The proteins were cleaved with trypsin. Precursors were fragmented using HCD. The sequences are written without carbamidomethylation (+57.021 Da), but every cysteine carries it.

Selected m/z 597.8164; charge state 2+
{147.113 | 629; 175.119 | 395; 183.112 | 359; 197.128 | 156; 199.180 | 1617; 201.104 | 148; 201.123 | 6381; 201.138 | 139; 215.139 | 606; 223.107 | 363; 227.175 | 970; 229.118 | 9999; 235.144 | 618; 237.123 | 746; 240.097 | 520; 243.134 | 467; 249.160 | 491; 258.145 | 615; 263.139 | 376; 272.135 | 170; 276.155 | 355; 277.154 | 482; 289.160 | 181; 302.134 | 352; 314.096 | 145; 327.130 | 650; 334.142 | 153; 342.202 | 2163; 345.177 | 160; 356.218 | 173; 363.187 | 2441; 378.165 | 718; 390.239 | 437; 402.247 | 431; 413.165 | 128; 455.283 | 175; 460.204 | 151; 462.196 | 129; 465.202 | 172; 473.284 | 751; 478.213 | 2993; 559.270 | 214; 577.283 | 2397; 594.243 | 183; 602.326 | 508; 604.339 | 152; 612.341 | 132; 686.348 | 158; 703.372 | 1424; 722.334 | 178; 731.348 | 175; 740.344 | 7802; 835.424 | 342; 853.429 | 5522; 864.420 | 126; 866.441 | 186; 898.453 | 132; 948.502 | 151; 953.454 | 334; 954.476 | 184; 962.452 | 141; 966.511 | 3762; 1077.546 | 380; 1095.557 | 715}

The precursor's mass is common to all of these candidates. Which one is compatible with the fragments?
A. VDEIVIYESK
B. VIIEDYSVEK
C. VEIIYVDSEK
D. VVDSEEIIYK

(C)
The b and y ion matches total 3 for A, 5 for B, 12 for C and 2 for D.

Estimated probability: 99%
Peak assignments: {"147.113": "y1+", "199.180": "int(II-CO)", "201.123": "a2+", "215.139": "int(EI-CO)", "227.175": "int(II)", "229.118": "b2+", "235.144": "int(YV-CO)", "243.134": "int(EI)", "249.160": "int(IY-CO)", "258.145": "y2-H2O+", "263.139": "int(YV)", "276.155": "y2+", "277.154": "int(IY)", "302.134": "int(VDS)", "342.202": "b3+", "345.177": "y3-H2O+", "356.218": "int(EII)", "363.187": "y3+", "378.165": "int(YVD)", "390.239": "int(IIY)", "455.283": "b4+", "460.204": "y4-H2O+", "478.213": "y4+", "559.270": "y5-H2O+", "577.283": "y5+", "722.334": "y6-H2O+", "740.344": "y6+", "835.424": "y7-H2O+", "853.429": "y7+", "948.502": "y8-H2O+", "966.511": "y8+", "1077.546": "y9-H2O+", "1095.557": "y9+"}